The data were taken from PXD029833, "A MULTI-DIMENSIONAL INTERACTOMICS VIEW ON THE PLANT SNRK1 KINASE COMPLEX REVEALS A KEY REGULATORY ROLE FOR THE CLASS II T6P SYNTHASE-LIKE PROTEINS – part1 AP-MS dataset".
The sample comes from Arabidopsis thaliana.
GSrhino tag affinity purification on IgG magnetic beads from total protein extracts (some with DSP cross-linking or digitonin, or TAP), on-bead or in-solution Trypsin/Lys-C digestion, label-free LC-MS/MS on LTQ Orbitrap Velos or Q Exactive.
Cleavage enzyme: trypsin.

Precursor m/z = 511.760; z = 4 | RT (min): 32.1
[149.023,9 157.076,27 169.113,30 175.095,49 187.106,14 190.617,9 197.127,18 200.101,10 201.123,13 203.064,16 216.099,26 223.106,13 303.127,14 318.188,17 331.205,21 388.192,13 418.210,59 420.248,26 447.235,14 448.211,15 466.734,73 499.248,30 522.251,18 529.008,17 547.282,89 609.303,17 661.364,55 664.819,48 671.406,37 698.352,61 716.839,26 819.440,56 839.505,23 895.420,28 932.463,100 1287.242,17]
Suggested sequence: TNSPVISQGVEPHGTHVER, high
PTMs: none | Intensity explained: 45% | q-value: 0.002 | Order not shown by the fragments: T1-N2, P4-V5, S7-Q8, G9-E11, G14-R19
Labelled peaks:
932.463  y8
466.734  y8^2
698.352  y6
418.210  y7^2
664.819  y12-17^2
499.248  b5
716.839  y13^2
216.099  b2
522.251  y9-18^2
197.127  int(PV)
609.303  y11^2
303.127  b3
201.123  int(IS)